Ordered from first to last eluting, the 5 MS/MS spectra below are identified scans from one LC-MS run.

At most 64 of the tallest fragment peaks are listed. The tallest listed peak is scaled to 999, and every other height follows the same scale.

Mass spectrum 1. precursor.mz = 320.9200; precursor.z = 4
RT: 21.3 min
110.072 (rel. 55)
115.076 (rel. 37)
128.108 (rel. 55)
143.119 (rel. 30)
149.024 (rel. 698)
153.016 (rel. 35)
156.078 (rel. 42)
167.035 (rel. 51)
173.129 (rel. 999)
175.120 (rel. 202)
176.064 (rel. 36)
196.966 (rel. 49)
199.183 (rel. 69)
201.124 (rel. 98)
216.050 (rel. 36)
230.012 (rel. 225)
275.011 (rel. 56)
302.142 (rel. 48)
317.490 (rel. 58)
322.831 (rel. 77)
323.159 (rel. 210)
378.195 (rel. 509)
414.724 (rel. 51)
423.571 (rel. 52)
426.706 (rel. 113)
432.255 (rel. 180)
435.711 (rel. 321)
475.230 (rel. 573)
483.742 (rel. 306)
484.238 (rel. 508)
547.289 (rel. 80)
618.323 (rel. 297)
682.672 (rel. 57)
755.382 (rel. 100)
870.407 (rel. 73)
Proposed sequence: SIIPN[Deamidated]HADKER, almost certain
Matched intensity: 68%
Cleavages seen: 8 of 10
Observed mass: 1279.651 Da
Interpreted peaks: 110.072 [immonium H]; 173.129 [a2]; 175.120 [y1]; 201.124 [b2]; 323.159 [y8^3+]; 378.195 [y6^2+]; 426.706 [y7-H2O^2+]; 432.255 [y3]; 435.711 [y7^2+]; 475.230 [y8-H2O^2+]; 484.238 [y8^2+]; 547.289 [y4]; 618.323 [y5]; 755.382 [y6]; 870.407 [y7]

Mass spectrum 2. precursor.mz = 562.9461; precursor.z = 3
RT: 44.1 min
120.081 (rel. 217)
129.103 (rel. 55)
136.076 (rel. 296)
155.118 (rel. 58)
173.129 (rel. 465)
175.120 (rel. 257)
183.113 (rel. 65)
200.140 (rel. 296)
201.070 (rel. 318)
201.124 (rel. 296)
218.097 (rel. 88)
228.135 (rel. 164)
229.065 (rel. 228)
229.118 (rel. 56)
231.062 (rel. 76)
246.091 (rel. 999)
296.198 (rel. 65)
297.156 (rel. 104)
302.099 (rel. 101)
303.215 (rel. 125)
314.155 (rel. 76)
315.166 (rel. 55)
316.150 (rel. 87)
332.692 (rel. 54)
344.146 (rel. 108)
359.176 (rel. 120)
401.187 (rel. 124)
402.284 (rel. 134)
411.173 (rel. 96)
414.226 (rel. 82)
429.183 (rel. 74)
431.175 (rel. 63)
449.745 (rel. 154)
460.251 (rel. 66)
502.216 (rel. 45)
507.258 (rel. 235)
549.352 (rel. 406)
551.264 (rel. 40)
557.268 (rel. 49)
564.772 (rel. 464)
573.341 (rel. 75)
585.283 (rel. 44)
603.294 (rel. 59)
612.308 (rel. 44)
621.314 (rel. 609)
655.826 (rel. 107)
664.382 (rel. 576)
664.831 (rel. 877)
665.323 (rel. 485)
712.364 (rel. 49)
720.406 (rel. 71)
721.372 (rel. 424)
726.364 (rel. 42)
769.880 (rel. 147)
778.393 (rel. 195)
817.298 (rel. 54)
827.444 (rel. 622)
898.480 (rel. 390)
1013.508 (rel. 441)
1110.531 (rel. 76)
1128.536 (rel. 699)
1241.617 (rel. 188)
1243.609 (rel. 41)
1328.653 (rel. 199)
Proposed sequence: MNLSLN[Deamidated]DAYDFVKR, almost certain
Matched intensity: 86%
Cleavages seen: 13 of 13
Observed mass: 1685.816 Da
Interpreted peaks: 120.081 [immonium F]; 136.076 [immonium Y]; 173.129 [internal LS-CO]; 175.120 [y1]; 183.113 [internal LS-H2O]; 200.140 [internal NL-CO]; 201.124 [internal LS]; 218.097 [a2]; 228.135 [internal NL]; 229.065 [b2-NH3]; 229.118 [internal LN[Deamidated]]; 231.062 [internal N[Deamidated]D]; 246.091 [b2]; 297.156 [internal NLS-H2O]; 302.099 [internal N[Deamidated]DA]; 303.215 [y2]; 315.166 [internal NLS]; 316.150 [internal SLN[Deamidated]]; 332.692 [y5^2+]; 344.146 [internal LN[Deamidated]D]; 359.176 [b3]; 402.284 [y3]; 414.226 [y6^2+]; 429.183 [b4-NH3]; 431.175 [internal SLN[Deamidated]D]; 449.745 [y7^2+]; 507.258 [y8^2+]; 549.352 [y4]; 557.268 [precursor-NH3^3+]; 564.772 [y9^2+]; 612.308 [y10-H2O^2+]; 621.314 [y10^2+]; 655.826 [y11-H2O^2+]; 664.382 [y5]; 664.831 [y11^2+]; 712.364 [y12-H2O^2+]; 721.372 [y12^2+]; 769.880 [y13-NH3^2+]; 778.393 [y13^2+]; 827.444 [y6]; 898.480 [y7]; 1013.508 [y8]; 1110.531 [y9-H2O]; 1128.536 [y9]; 1241.617 [y10]; 1328.653 [y11]

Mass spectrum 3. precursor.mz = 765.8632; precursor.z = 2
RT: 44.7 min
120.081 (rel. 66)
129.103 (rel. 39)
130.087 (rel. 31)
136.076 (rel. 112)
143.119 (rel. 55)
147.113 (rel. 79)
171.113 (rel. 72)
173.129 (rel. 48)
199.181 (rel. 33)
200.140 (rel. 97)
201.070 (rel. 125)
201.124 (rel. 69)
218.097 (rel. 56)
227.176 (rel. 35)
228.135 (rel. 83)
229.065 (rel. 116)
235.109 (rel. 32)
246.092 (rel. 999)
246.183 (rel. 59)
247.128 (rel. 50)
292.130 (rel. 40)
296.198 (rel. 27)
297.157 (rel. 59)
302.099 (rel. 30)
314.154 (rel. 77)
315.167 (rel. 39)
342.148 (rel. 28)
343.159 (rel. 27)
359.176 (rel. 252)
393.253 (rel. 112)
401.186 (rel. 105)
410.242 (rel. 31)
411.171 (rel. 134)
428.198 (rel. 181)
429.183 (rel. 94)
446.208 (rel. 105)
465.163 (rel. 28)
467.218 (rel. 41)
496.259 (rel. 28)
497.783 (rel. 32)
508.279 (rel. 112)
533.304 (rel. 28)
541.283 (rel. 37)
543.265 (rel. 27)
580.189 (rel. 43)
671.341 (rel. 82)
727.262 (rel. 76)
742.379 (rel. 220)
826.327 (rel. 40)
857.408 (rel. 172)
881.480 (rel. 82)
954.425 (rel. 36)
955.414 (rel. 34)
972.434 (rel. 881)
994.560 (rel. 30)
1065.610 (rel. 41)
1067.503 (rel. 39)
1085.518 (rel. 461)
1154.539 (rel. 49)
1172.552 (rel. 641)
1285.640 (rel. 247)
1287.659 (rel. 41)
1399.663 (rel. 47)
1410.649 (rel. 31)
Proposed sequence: MNLSLN[Deamidated]DAYDFVK, almost certain
Matched intensity: 81%
Cleavages seen: 11 of 12
Observed mass: 1529.712 Da
Interpreted peaks: 120.081 [immonium F]; 129.103 [y1-H2O]; 130.087 [y1-NH3]; 136.076 [immonium Y]; 147.113 [y1]; 173.129 [internal LS-CO]; 200.140 [internal NL-CO]; 201.124 [internal LS]; 218.097 [a2]; 228.135 [internal NL]; 229.065 [b2-NH3]; 235.109 [internal AY]; 246.092 [b2]; 246.183 [y2]; 297.157 [internal NLS-H2O]; 302.099 [internal N[Deamidated]DA]; 315.167 [internal NLS]; 342.148 [b3-NH3]; 359.176 [b3]; 393.253 [y3]; 428.198 [b4-H2O]; 429.183 [b4-NH3]; 446.208 [b4]; 465.163 [internal N[Deamidated]DAY]; 508.279 [y4]; 541.283 [b5-H2O]; 543.265 [y9^2+]; 671.341 [y5]; 742.379 [y6]; 857.408 [y7]; 954.425 [y8-H2O]; 955.414 [y8-NH3]; 972.434 [y8]; 1067.503 [y9-H2O]; 1085.518 [y9]; 1154.539 [y10-H2O]; 1172.552 [y10]; 1285.640 [y11]

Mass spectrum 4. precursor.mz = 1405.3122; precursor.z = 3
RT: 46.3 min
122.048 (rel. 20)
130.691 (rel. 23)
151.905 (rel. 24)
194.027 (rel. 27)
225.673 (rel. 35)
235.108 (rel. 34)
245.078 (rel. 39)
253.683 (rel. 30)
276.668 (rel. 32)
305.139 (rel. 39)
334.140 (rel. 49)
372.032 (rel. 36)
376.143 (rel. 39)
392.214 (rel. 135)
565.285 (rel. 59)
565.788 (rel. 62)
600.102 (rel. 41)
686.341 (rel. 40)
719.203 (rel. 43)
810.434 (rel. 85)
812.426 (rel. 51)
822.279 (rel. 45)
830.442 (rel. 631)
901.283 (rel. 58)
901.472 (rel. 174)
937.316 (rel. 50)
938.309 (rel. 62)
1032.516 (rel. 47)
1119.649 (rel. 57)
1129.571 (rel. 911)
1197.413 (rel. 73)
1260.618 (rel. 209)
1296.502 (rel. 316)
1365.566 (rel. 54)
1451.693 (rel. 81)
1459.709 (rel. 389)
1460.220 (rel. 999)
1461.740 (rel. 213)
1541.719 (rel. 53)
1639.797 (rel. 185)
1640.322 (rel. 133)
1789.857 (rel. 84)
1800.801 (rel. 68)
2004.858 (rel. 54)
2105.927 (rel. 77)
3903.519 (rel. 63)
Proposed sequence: AFDEDEDDPYVPMRPGVATPLVSSSDYMPMAPQNVSASK, highly likely
Matched intensity: 72%
Cleavages seen: 13 of 38
Observed mass: 4212.915 Da
Interpreted peaks: 245.078 [internal DE]; 334.140 [b3]; 392.214 [y4]; 565.285 [y11^2+]; 565.788 [y11^2+ 13C]; 812.426 [y8-H2O]; 822.279 [b7]; 830.442 [y8]; 901.472 [y9]; 937.316 [b8]; 1032.516 [y10]; 1129.571 [y11]; 1197.413 [b10]; 1260.618 [y12]; 1296.502 [b11]; 1459.709 [y28^2+]; 1460.220 [y28^2+ 13C]; 2004.858 [b18]; 2105.927 [b19]

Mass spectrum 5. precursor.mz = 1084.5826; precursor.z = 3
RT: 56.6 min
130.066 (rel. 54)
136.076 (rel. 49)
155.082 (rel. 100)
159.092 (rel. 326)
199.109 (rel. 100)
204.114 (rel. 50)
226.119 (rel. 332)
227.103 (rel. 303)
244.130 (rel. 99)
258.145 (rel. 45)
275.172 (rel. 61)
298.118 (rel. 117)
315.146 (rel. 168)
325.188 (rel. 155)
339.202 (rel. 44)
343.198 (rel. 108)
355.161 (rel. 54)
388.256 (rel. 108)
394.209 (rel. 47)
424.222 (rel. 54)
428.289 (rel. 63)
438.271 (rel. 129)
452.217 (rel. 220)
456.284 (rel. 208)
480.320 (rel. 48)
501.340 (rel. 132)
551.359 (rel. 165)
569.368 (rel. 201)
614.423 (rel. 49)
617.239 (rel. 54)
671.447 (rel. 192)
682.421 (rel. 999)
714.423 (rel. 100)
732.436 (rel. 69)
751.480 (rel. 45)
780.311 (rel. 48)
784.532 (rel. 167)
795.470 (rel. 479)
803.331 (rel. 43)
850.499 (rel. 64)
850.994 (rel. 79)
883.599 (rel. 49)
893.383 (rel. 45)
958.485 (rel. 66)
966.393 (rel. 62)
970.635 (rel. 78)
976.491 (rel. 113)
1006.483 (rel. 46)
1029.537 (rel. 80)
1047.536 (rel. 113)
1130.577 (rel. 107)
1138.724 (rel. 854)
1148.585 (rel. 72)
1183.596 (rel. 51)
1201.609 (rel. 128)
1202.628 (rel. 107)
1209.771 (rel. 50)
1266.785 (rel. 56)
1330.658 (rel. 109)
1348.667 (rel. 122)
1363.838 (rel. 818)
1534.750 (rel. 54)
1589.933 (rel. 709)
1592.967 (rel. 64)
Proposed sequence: AATVLLYDEATAEWQPEPGAPASVLGLLLQK, almost certain
Matched intensity: 89%
Cleavages seen: 22 of 30
Observed mass: 3250.726 Da
Interpreted peaks: 136.076 [immonium Y]; 155.082 [internal PG]; 159.092 [immonium W]; 199.109 [internal PE-CO]; 226.119 [b3-H2O]; 227.103 [internal PE]; 244.130 [b3]; 258.145 [y2-NH3]; 275.172 [y2]; 315.146 [internal WQ]; 325.188 [b4-H2O]; 343.198 [b4]; 355.161 [internal QPE]; 388.256 [y3]; 394.209 [internal PGAPA]; 428.289 [a5]; 438.271 [b5-H2O]; 452.217 [internal QPEP]; 456.284 [b5]; 501.340 [y4]; 551.359 [b6-H2O]; 569.368 [b6]; 614.423 [y5]; 671.447 [y6]; 682.421 [y14^2+]; 714.423 [b7-H2O]; 732.436 [b7]; 784.532 [y7]; 795.470 [y16^2+]; 850.499 [y17-H2O^2+]; 850.994 [y17-NH3^2+]; 883.599 [y8]; 958.485 [b9-H2O]; 970.635 [y9]; 1029.537 [b10-H2O]; 1047.536 [b10]; 1130.577 [b11-H2O]; 1138.724 [y11]; 1148.585 [b11]; 1201.609 [b12-H2O]; 1209.771 [y12]; 1266.785 [y13]; 1330.658 [b13-H2O]; 1348.667 [b13]; 1363.838 [y14]; 1534.750 [b14]; 1589.933 [y16]

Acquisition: Species: Homo sapiens. The peptides result from digestion with trypsin. For these spectra the fragmentation method was HCD.